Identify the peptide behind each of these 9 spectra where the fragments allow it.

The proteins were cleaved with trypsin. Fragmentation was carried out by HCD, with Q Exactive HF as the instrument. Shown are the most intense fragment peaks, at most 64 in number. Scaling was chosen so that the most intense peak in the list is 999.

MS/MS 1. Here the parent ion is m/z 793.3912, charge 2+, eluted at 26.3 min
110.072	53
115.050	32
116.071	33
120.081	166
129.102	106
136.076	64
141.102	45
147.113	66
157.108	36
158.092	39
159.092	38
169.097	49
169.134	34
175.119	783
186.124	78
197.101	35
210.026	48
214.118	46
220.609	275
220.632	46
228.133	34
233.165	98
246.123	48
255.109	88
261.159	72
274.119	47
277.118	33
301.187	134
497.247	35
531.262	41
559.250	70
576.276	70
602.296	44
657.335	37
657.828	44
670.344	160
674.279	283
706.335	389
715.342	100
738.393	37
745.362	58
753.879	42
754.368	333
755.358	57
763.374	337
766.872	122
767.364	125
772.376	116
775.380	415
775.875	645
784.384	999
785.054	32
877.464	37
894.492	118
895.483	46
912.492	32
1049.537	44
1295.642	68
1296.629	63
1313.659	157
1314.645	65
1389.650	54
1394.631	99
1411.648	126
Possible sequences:
#1 FIFEDQIRPQDR + a sodium ion in place of a proton (+21.982 Da) (site open) (40%)
#2 anything else (60%)
Explained peaks: y1 (175.119) | y7 (912.492) | b2 (261.159) | b4 (559.250) | b5 (674.279) | b10 (1296.629) | b11 (1411.648) | b11^2+ (706.335) | y1-18 (157.108) | y1-17 (158.092) | y4-18 (497.247) | y7-18 (894.492) | y7-17 (895.483) | b9-17^2+ (576.276) | b11-17 (1394.631) | a2 (233.165) | precursor-18^2+ (784.384) | imm(F) (120.081)

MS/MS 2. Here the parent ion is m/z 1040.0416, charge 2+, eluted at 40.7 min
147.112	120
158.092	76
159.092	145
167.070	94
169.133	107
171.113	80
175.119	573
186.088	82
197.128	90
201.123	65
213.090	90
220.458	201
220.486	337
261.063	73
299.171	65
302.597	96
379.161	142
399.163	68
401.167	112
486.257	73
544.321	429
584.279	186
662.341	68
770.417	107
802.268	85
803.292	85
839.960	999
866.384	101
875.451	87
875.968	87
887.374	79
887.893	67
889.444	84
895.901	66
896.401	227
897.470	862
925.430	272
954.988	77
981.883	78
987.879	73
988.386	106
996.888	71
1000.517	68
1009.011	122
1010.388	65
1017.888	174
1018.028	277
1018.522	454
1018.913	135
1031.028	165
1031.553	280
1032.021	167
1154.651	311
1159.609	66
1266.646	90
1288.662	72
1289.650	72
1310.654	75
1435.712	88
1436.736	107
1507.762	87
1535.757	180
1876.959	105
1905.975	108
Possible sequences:
#1 VADDLLFEGLLTPEGAQIR plus a sodium ion in place of a proton (+21.982 Da), site not determined (40%)
#2 anything else (60%)
Explained peaks: y1 (175.119) | y5 (544.321) | y7 (770.417) | y11 (1154.651) | y15^2+ (839.960) | y16^2+ (897.470) | y17^2+ (954.988) | b2 (171.113) | b4 (401.167) | b8 (925.430) | b14 (1535.757) | y1-17 (158.092) | y13-17 (1435.712) | a14 (1507.762) | precursor-18^2+ (1031.028)

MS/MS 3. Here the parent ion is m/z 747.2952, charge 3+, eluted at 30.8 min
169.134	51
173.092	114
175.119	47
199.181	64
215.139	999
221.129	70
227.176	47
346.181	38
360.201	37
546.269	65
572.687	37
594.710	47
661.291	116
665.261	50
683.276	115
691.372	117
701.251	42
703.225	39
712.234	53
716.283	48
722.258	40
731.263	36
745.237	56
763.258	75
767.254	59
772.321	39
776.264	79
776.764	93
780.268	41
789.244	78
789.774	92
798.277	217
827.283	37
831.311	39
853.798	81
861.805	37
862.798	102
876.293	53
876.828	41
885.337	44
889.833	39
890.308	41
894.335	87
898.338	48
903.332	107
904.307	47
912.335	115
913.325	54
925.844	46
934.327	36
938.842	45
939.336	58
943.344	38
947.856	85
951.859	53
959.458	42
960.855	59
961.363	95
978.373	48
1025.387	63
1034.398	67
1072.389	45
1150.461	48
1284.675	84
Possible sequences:
#1 ATFDEEEGRDEYDEVAMPV, carrying a calcium ion in place of two protons (+37.947 Da) at an undetermined site (90%)
Explained peaks: y2 (215.139) | y3 (346.181) | y6 (683.276) | y8 (961.363) | y15^2+ (903.332) | y16^2+ (960.855) | y17^2+ (1034.398) | b2 (173.092) | b10 (1150.461) | b14^2+ (862.798) | b15^2+ (912.335) | b16^2+ (947.856) | y6-18 (665.261) | y8-18 (943.344) | y9-18 (1072.389) | y15-18^2+ (894.335) | y16-18^2+ (951.859) | y17-18^2+ (1025.387) | b14-18^2+ (853.798) | b16-18^2+ (938.842) | b16-17^2+ (939.336)

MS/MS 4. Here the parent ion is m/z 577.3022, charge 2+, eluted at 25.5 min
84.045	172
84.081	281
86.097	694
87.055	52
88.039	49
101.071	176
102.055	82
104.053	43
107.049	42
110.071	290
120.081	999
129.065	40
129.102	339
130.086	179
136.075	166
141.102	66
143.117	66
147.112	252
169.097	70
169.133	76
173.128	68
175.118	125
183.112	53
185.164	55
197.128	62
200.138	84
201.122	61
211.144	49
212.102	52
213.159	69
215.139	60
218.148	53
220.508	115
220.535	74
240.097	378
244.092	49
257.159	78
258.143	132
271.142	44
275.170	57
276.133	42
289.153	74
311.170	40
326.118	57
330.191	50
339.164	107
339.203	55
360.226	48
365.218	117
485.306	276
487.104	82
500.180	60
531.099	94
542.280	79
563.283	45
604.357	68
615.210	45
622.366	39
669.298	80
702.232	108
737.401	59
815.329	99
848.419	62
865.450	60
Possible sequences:
#1 (+27.99)-IFQDHPLQK (85%)
#2 anything else (15%)
Backbone bonds with an ion: 5 of 8 | Stretches of unproven order: I1-F2, Q3-D4, P6-L7
Explained peaks: y1 (147.112) | y2 (275.170) | y4 (485.306) | y5 (622.366) | y7 (865.450) | b2 (289.153) | b5 (669.298) | y1-18 (129.102) | y1-17 (130.086) | y2-18 (257.159) | y2-17 (258.143) | y7-17 (848.419) | b2-18 (271.142) | internal PL (211.144) | internal QD (244.092) | internal FQ (276.133) | internal PLQ (339.203) | imm(Q-17) (84.045) | imm(K-17) (84.081) | imm(L/I) (86.097) | imm(D) (88.039) | imm(Q) (101.071) | imm(H) (110.071) | imm(F) (120.081)

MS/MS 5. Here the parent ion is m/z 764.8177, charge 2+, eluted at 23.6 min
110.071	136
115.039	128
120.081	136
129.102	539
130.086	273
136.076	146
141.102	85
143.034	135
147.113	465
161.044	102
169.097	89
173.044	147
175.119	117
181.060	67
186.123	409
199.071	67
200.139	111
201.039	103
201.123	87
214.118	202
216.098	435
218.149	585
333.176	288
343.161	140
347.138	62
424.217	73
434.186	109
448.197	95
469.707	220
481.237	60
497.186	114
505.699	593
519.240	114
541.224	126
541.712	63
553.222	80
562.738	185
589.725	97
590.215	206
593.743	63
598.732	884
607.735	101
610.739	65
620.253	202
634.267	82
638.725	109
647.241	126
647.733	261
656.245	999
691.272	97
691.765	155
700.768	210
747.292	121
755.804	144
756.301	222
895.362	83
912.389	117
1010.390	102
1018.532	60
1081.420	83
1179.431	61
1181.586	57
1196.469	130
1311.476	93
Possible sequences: no peptide assigned

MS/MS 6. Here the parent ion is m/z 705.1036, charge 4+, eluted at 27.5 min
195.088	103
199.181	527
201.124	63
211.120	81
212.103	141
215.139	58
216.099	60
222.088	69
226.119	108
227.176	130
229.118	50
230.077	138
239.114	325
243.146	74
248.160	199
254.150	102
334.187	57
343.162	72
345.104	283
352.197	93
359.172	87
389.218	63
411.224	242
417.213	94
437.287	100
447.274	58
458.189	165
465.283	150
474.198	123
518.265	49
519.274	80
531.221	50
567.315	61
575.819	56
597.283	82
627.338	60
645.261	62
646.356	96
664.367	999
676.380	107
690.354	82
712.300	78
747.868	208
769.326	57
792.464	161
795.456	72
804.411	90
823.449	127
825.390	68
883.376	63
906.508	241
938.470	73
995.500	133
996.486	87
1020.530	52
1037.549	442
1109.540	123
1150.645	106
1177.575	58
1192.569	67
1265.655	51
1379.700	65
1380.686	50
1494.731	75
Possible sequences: unknown

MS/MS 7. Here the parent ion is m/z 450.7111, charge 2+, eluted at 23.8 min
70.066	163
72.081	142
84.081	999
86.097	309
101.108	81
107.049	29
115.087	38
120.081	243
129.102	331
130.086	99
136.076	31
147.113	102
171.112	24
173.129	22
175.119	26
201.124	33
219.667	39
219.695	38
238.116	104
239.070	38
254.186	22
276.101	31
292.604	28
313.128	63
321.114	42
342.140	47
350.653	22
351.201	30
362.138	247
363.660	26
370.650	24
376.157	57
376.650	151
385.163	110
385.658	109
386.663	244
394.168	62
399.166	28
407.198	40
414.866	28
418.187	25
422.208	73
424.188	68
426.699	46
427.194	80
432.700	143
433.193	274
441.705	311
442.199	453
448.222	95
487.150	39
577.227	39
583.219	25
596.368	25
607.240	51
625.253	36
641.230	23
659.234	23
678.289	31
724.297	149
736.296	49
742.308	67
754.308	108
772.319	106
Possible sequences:
#1 LSVPDGFK + a calcium ion in place of two protons (+37.947 Da) (site open) (90%)
Explained peaks: y1 (147.113) | y3 (351.201) | y6^2+ (350.653) | y7^2+ (394.168) | b2 (201.124) | b6 (607.240) | b7 (754.308) | y1-18 (129.102) | y1-17 (130.086) | y4-17 (487.150) | y5-18 (583.219) | y5-17^2+ (292.604) | y6-17^2+ (342.140) | y7-18^2+ (385.163) | y7-17^2+ (385.658) | b7-18 (736.296) | a2 (173.129) | precursor-18^2+ (441.705) | precursor-17^2+ (442.199) | imm(P) (70.066) | imm(V) (72.081) | imm(K-17) (84.081) | imm(L/I) (86.097) | imm(K) (101.108) | imm(F) (120.081)

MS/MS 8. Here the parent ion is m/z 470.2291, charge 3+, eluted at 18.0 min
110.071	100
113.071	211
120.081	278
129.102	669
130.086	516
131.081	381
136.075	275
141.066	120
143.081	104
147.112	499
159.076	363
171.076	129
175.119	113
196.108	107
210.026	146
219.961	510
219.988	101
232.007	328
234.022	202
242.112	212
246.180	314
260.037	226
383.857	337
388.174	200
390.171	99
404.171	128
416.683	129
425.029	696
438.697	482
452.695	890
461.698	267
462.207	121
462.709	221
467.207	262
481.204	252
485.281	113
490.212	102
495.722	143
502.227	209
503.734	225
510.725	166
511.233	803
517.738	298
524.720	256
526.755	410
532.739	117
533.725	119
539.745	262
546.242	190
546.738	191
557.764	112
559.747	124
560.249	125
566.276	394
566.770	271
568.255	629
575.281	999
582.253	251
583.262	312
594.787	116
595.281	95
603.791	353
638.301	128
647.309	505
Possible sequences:
#1 ASTPGAAAQIQEVK + a calcium ion in place of two protons (+37.947 Da) (site open) (40%)
#2 anything else (60%)
Explained peaks: y1 (147.112) | y2 (246.180) | y10^2+ (526.755) | y11^2+ (575.281) | y11^3+ (383.857) | b2 (159.076) | y1-18 (129.102) | y1-17 (130.086) | y11-18^2+ (566.276) | y11-17^2+ (566.770) | b2-18 (141.066) | b3-18 (242.112) | a2 (131.081)

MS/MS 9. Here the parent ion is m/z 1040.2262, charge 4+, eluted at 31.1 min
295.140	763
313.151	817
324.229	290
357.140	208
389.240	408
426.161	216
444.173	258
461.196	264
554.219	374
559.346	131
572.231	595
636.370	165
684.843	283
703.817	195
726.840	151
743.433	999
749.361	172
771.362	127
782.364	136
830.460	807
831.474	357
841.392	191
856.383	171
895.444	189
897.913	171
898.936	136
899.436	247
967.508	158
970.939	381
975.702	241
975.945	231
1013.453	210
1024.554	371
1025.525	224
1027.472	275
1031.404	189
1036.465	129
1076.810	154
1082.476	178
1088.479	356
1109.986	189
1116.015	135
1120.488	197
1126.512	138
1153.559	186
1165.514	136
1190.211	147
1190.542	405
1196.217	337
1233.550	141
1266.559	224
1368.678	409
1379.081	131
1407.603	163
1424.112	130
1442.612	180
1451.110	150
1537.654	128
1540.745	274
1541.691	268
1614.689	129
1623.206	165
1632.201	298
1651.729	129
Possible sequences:
#1 SGDPSQPLLPQHSSLETQLFC(+57.02)EQGDGGTEGHSPSGILEK + a potassium ion in place of a proton (+37.956 Da) (site open) (90%)
Explained peaks: y3 (389.240) | y5 (559.346) | y7 (743.433) | y8 (830.460) | y9 (967.508) | y10 (1024.554) | y14 (1368.678) | y14^2+ (684.843) | y16 (1540.745) | y26^2+ (1407.603) | y27^2+ (1451.110) | y28^3+ (1013.453) | y30^2+ (1632.201) | y30^3+ (1088.479) | y33^3+ (1196.217) | b4 (357.140) | b5 (444.173) | b6 (572.231) | b8 (782.364) | b9 (895.444) | b16^2+ (856.383) | b18^2+ (970.939) | b19^2+ (1027.472) | b26^2+ (1424.112) | y17-17 (1651.729) | y27-17^2+ (1442.612) | y30-18^2+ (1623.206) | b5-18 (426.161) | b6-18 (554.219) | b17-18^2+ (897.913) | internal PSQ-18 (295.140) | internal PSQ (313.151) | internal PLL (324.229) | internal PSQPLL (636.370)